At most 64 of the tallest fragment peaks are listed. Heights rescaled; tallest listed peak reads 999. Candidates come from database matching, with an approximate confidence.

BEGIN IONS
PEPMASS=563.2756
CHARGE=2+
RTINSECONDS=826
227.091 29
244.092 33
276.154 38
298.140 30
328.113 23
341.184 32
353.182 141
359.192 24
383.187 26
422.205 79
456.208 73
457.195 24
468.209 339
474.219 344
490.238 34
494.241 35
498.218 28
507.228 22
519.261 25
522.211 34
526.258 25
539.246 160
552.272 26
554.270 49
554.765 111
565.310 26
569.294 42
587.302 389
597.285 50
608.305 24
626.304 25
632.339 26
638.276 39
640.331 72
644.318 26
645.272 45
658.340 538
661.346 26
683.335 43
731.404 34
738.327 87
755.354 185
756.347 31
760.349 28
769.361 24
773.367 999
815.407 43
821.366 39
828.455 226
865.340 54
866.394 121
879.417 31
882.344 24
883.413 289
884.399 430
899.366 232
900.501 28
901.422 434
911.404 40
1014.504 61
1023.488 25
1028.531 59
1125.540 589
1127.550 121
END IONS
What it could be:
- [Gln->pyro-Glu]-QLQSLC[Carbamidomethyl]HEK | fairly confident
Modified residues: cyclisation to pyroglutamate on the N-terminus and carbamidomethylation on C6
Formula: C47H76N14O16S
Precursor error: +7.3 ppm
Bond coverage: 4 of 8
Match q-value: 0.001
Protein match: Interferon-induced very large GTPase 1 (Gvin3, Q3U0G9)
Taxon: Mus musculus
Fragment ions: 276.15 [y_2], 773.37 [y_6], 901.42 [y_7], 1014.50 [y_8], 353.18 [b_3], 755.35 [y_6-18], 883.41 [y_7-18], 884.40 [y_7-17], 422.21 [b_4-18], 554.27 [precursor-18(2+)], 554.77 [precursor-17(2+)], 1125.54 [precursor]

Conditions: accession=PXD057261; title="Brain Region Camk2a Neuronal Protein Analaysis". The origin of the sample is Mus musculus. Recorded for this sample: extract: BONCAT-labelled protein enrichment (DBCO beads). The enzyme used for digestion was trypsin. Instrument: timsTOF Pro.